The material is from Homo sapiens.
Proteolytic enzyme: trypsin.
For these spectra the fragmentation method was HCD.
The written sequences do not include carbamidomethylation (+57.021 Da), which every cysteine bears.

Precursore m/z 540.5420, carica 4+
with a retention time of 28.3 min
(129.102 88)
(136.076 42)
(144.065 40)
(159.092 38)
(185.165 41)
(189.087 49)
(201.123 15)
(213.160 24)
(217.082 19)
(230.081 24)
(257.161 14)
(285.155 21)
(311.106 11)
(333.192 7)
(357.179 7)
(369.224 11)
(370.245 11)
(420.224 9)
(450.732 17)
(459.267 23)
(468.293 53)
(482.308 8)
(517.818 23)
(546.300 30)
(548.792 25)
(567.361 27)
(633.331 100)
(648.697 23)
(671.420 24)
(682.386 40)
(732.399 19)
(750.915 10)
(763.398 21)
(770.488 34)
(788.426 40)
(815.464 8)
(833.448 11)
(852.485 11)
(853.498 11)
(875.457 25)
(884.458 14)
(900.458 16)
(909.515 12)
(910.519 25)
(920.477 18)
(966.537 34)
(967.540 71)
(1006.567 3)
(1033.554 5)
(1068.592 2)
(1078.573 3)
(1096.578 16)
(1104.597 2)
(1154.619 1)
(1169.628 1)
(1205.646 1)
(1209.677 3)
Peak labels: 333.192 y2 +WK, 420.224 y3 +S, 763.398 y6 +TEI, 900.458 y7 +H, 450.732 y7(2+), 1096.578 y9 +PV, 548.792 y9(2+), 750.915 y12(2+) +YKL, 217.082 b2 +DT, 129.102 y1-18, 1078.573 y9-18, 189.087 a2, 136.076 immonium Y, 159.092 immonium W
First choice: DTNSIKYKLPVHTEISWK
Match confidence: probable, 90%
Also possible: none
Modifications: none
Elemental formula: C99H155N25O29
Calculated mass: 2158.1423 Da
Error: -1.6 ppm
Intensity explained: 28%
Protein: Gem-associated protein 5 (GEMIN5, Q8TEQ6)
Observed mass: 2158.139 Da